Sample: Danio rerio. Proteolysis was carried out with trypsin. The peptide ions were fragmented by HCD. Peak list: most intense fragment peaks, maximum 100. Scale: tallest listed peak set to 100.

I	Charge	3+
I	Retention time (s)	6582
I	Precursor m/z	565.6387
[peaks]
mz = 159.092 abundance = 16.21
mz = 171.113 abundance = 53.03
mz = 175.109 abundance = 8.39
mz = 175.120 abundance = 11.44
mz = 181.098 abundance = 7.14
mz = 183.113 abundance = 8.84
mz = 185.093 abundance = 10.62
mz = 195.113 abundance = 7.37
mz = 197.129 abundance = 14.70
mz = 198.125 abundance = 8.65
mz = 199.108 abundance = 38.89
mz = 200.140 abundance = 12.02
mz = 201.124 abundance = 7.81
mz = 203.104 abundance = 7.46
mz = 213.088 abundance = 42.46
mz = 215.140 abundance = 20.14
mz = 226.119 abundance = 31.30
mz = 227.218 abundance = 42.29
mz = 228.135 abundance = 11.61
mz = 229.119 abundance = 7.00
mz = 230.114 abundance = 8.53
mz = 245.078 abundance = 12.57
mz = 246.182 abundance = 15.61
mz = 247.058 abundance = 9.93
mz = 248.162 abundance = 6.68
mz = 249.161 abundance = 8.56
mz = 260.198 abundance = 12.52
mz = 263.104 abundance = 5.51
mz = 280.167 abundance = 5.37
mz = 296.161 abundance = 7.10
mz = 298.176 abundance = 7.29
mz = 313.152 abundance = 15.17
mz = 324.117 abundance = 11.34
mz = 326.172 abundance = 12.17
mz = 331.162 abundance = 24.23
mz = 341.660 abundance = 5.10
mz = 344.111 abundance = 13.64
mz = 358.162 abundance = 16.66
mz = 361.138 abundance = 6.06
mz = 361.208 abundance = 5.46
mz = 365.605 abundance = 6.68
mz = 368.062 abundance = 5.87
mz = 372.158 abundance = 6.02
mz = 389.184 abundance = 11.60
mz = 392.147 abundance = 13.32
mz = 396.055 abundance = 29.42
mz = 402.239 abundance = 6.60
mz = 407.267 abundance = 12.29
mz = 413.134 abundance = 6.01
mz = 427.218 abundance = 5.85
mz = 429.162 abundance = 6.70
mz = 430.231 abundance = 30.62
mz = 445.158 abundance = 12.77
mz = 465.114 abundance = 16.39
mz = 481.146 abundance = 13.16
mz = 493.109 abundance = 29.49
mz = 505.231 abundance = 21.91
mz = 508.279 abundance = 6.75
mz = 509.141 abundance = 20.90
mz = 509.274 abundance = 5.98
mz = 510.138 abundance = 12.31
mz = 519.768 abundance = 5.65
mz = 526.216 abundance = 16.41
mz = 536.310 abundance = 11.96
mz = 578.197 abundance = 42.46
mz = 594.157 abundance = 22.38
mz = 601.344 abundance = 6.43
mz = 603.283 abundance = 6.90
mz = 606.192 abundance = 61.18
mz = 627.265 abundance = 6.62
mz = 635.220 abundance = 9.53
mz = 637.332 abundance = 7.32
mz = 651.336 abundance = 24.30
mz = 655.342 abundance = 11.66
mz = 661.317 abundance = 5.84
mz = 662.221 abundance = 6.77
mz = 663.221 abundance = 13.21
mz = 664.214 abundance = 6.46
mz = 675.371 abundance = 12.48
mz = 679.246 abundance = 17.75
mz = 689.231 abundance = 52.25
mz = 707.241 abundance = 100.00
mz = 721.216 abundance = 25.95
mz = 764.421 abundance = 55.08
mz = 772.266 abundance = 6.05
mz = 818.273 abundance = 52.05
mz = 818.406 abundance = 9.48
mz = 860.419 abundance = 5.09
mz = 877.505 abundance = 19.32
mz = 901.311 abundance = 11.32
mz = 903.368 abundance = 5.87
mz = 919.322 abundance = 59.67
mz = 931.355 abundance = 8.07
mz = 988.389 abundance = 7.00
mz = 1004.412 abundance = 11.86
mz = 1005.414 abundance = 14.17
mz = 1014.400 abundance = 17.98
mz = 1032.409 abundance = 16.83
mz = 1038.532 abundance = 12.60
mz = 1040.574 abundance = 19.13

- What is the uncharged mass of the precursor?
  1693.894 Da, calculated as (m/z − 1.00728) × 3.

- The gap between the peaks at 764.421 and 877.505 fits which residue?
  That is a gap of 113.084, so it matches leucine or isoleucine (L/I) (residue mass 113.084).

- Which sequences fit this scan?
  TTQVPQYILDEFIK (confidence 0.99)

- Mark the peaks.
  260.198: y2; 407.267: y3; 536.310: y4; 651.336: y5; 326.172: y5^2; 764.421: y6; 877.505: y7; 1040.574: y8; 203.104: b2; 331.162: b3; 430.231: b4; 655.342: b6; 818.406: b7; 185.093: b2-H2O; 313.152: b3-H2O; 509.274: b5-H2O; 637.332: b6-H2O; 175.109: a2; 402.239: a4

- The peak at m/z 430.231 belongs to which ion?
  Identity of m/z 430.231: b4 - the first 4 residues (TTQV), charge 1+.

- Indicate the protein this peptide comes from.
  RNA helicase (dhx9, A0A8M1P3F9), residues 425 to 438.

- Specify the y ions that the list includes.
  y2, y3, y4, y5, y6, y7 and y8.